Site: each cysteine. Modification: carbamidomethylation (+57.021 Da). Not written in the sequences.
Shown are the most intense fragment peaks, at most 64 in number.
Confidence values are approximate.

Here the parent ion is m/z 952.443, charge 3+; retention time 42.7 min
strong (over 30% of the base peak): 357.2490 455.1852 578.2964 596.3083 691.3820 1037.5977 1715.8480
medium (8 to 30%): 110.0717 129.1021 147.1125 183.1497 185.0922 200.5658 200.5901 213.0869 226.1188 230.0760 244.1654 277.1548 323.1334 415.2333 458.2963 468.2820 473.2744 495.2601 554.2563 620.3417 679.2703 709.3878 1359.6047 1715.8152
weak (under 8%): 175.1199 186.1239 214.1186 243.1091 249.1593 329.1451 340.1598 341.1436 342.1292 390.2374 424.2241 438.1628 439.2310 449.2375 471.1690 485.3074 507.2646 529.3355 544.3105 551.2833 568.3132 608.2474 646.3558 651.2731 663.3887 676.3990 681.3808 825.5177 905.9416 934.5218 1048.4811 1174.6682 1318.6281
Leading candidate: DPQNVDNVEEPDEEAHPDIQVQPLK, fairly high
Modified residues: none | Bonds covered: 10 of 24 | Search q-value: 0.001 | Taxon: Apis mellifera | Residues whose order the peaks leave open: D1-P2, D6-E10, P11-H16, P17-D18, I19-V21, P23-L24
Matched peaks: y1 at 147.1125, y3 at 357.2490, y4 at 485.3074, y7 at 825.5177, y9 at 1037.5977, y15 at 1715.8480, b2 at 213.0869, b3 at 341.1436, b4 at 455.1852, b5 at 554.2563, y1-H2O at 129.1021, y4-NH3 at 468.2820, b3-H2O at 323.1334, b4-NH3 at 438.1628, b6-H2O at 651.2731, a2 at 185.0922, internal NVD at 329.1451, internal PQN at 340.1598, internal EPD at 342.1292, internal PQNV at 439.2310, internal EEPD at 471.1690, internal PDEEAH at 679.2703, Imm-H at 110.0717

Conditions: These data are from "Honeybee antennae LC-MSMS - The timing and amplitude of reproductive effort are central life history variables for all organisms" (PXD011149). Derived from Apis mellifera. Protein digestion was performed with trypsin. Instrument used: Q Exactive.